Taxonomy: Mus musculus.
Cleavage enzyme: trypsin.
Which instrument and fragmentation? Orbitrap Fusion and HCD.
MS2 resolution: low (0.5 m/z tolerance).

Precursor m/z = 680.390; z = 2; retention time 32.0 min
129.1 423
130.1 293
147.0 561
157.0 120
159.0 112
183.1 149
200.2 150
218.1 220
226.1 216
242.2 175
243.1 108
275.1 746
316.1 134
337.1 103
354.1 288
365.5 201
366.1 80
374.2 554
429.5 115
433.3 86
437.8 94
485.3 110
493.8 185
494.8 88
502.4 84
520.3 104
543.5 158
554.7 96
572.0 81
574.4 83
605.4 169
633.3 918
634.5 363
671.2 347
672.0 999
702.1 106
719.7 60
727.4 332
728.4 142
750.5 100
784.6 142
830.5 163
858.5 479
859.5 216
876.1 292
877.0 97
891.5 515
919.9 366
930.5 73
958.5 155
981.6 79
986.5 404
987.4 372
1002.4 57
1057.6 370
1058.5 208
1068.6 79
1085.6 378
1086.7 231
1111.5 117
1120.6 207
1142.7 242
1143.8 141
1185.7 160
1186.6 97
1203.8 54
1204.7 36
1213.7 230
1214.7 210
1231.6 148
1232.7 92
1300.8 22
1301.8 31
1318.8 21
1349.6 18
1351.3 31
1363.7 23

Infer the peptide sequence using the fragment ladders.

The precursor, m/z 680.390 with charge state 2+, has neutral mass 1358.765 Da.

The y ions, taken from the C-terminus, build up from water plus a proton (19.018):
y1 147.0: +128.0 = K/Q
y2 218.1: +71.1 = A
y3 275.1: +57.0 = G
y4 374.2: +99.1 = V
y5 502.4: +128.2 = K/Q
y7 727.4: +225.0 = a gap that could be K/Q + P
y? 1203.8: +476.4 = residues left unassigned
What is left from the last y ion to MH+: 156.0 = R

We read the b series from the N-terminus, starting from a proton (1.007):
b? 433.3: +432.3 = residues left unassigned
b? 520.3: +87.0 = S
b? 633.3: +113.0 = L/I
b? 858.5: +225.2 = a gap that could be K/Q + P
b? 986.5: +128.0 = K/Q
b? 1085.6: +99.1 = V
b? 1142.7: +57.1 = G
b? 1213.7: +71.0 = A
Delta (MH+ - H2O - last b): 128.1 = K/Q

Given the precursor mass, the b ion at 433.3 and the y ion at 1203.8 break bonds that are 276.3 apart: a gap that could be E + F, or E + M(+15.99), or L/I + Y

Partial sequence: R{276.3}SL{225.2}(K/Q)VGA(K/Q). Leu and Ile weigh the same, so both are written L.

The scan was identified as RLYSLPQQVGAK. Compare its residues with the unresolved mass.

LY accounts for the 276.3 gap (calc. 276.147).
PQ accounts for the 225.2 gap (calc. 225.111).
The peptide's calculated mass is 1358.767 Da.

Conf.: 99%
Fragment matches: 633.3 -> b5; 275.1 -> y3; 147.0 -> y1; 374.2 -> y4; 858.5 -> b7; 129.1 -> a1; 986.5 -> b8; 1085.6 -> b9; 634.5 -> b5 iso1; 671.2 -> parent-H2O++; 727.4 -> y7; 1142.7 -> b10; 1086.7 -> b9 iso1; 1213.7 -> b11; 218.1 -> y2; 859.5 -> b7 iso1; 1214.7 -> b11 iso1; 493.8 -> b8++; 242.2 -> a2; 605.4 -> a5; 830.5 -> a7; 543.5 -> b9++; 958.5 -> a8; 200.2 -> y2-H2O; 728.4 -> y7 iso1; 1143.8 -> b10 iso1; 485.3 -> y5-NH3; 520.3 -> b4; 433.3 -> b3; 502.4 -> y5; 572.0 -> b10++; 1068.6 -> b9-NH3; 1203.8 -> y11; 1204.7 -> y11 iso1